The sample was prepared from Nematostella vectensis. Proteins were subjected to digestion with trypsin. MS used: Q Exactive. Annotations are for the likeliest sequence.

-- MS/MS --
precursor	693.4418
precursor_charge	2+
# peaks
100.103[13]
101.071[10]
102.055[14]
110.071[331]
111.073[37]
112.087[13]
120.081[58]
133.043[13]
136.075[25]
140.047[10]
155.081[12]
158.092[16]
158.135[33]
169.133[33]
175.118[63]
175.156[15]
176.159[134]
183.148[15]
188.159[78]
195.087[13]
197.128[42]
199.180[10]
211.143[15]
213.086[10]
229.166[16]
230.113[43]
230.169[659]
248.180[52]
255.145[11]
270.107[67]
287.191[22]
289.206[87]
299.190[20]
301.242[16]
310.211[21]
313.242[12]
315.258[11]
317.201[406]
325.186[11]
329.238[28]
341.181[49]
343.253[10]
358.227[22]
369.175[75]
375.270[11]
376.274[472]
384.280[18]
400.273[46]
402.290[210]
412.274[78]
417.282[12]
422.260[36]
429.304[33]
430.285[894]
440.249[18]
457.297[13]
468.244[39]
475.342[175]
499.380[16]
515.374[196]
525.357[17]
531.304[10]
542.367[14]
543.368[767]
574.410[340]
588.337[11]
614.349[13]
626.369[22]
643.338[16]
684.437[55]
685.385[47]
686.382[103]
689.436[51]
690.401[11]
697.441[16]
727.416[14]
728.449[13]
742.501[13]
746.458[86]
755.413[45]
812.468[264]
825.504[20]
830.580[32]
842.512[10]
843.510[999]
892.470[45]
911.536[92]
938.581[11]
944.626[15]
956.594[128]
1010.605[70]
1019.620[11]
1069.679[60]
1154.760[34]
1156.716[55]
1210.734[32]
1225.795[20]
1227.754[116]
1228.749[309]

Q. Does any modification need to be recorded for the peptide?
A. Yes, it carries a TMT 6/10/11-plex tag on the N-terminus and a TMT 6/10/11-plex tag on K9.

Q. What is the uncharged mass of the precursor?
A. The neutral mass is 1384.869 Da, from (m/z − 1.00728) × 2.

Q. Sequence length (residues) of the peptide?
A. A total of 9 residues.

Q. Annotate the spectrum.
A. y1 (376.274); y2 (475.342); y3 (574.410); y4 (689.436); y5 (746.458); y6 (843.510); y6++ (422.260); y7 (956.594); y8 (1069.679); b1 (317.201); b2 (430.285); b3 (543.368); b5 (697.441); b6 (812.468); b7 (911.536); b8 (1010.605); y5-H2O (728.449); y6-H2O (825.504); y7-H2O (938.581); b2-H2O (412.274); b3-H2O (525.357); a1 (289.206); a2 (402.290); a3 (515.374); prec-H2O++ (684.437); int. PG (155.081); int. LP-CO (183.148); int. LP (211.143); int. PGD (270.107); int. PGDV (369.175); int. PGDVV (468.244); whole tag (230.169)

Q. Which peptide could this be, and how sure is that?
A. (+229.16)-SLLPGDVVK(+229.16) - 0.99